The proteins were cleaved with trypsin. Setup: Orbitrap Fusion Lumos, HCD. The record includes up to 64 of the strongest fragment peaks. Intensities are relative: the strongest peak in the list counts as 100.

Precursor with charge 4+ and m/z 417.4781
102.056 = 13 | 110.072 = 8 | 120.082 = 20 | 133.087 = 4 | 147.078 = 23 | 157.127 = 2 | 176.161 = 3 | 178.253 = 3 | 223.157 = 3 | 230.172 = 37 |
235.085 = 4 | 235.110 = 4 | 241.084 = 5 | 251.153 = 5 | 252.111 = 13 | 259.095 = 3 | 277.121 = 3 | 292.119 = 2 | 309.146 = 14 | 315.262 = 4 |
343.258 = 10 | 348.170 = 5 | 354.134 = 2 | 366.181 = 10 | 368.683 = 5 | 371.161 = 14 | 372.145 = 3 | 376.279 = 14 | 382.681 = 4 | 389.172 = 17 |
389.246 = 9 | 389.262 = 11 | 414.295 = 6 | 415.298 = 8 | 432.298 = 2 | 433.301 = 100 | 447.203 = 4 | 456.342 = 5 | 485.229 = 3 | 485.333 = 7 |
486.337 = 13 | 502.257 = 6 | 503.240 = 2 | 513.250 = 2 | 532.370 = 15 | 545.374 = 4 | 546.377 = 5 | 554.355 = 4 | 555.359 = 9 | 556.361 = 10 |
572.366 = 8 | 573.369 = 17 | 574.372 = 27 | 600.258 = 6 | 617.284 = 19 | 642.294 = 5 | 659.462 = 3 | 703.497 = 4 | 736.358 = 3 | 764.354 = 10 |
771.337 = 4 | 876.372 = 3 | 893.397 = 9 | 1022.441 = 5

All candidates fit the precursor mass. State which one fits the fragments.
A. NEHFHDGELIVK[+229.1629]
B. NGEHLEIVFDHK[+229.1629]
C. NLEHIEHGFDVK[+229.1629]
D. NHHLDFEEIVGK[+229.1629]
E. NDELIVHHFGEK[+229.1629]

Candidate D, NHHLDFEEIVGK[+229.1629]. Count the b and y ions that match: 1 for A, 1 for B, 3 for C, 13 for D and 1 for E.

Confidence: 99%
Matched peaks: 433.301 y2, 230.172 tag ion, 120.082 imm(F), 617.284 b5, 389.172 b3, 532.370 y3, 376.279 y1, 309.146 b5^2+, 371.161 b3-18, 102.056 imm(E), 252.111 b2, 366.181 int(HLD), 764.354 b6, 893.397 b7, 110.072 imm(H), 502.257 b4, 600.258 b5-17, 1022.441 b8, 251.153 int(HL), 241.084 int(EE-18), 447.203 b7^2+, 235.085 b2-17, 382.681 b6^2+, 372.145 b3-17, 259.095 int(EE), 223.157 int(HL-28), 277.121 int(FE), 736.358 a6, 485.229 b4-17, 876.372 b7-17, 503.240 int(HHLD), 513.250 int(HLDF)